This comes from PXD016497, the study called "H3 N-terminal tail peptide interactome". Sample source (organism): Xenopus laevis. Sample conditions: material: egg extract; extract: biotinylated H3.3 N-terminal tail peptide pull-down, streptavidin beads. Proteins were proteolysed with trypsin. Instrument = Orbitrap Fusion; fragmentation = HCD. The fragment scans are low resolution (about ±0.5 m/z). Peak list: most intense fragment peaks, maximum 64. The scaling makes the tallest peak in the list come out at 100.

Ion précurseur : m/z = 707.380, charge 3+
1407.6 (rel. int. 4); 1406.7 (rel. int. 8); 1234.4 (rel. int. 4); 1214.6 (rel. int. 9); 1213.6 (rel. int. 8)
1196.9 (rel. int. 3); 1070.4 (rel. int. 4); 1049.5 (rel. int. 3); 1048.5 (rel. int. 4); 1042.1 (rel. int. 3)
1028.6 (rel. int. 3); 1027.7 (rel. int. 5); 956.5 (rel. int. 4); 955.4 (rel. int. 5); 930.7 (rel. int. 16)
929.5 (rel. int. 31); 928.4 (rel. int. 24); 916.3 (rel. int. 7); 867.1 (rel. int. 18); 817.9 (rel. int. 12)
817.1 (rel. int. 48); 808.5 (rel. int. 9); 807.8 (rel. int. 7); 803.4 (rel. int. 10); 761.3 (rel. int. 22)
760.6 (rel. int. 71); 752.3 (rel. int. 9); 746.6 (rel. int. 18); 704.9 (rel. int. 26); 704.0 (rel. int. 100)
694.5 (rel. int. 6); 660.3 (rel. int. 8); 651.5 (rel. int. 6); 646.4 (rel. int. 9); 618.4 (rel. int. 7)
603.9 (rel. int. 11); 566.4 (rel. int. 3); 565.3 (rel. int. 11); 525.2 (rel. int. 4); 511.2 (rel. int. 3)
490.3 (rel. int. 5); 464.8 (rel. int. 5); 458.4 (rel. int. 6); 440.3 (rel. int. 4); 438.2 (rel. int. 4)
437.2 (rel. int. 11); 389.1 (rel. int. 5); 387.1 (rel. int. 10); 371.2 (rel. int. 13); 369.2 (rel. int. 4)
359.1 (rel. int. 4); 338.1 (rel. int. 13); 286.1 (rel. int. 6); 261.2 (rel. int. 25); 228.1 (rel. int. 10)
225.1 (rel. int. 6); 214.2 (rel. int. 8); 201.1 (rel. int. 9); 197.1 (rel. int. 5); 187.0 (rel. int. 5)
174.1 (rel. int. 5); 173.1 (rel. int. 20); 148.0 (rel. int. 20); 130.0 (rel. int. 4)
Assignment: SLHVKPGETVGEGDLLVQLE
Reliability: 99%
Calculated mass: 2119.1161 Da
Cleavages seen: 12 of 19
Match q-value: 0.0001
Source protein: Propionyl-CoA carboxylase alpha chain, mitochondrial (pcca.L, A0A1L8HH71)
Neutral mass: 2119.118 Da
Order not fixed by the main ion series: S1-L2, P6-V10, G11-G13
What each peak is: y1 148.0; y2 261.2; y3 389.1; b2 201.1; b3 338.1; b4 437.2; b5 565.3; b10 1048.5; b13²⁺ 646.4; b14 1406.7; b14²⁺ 704.0; b15²⁺ 760.6; b16²⁺ 817.1; y1-H2O 130.0; y3-H2O 371.2; a2 173.1; b4 isotope 438.2; b5 isotope 566.4; b14 isotope 1407.6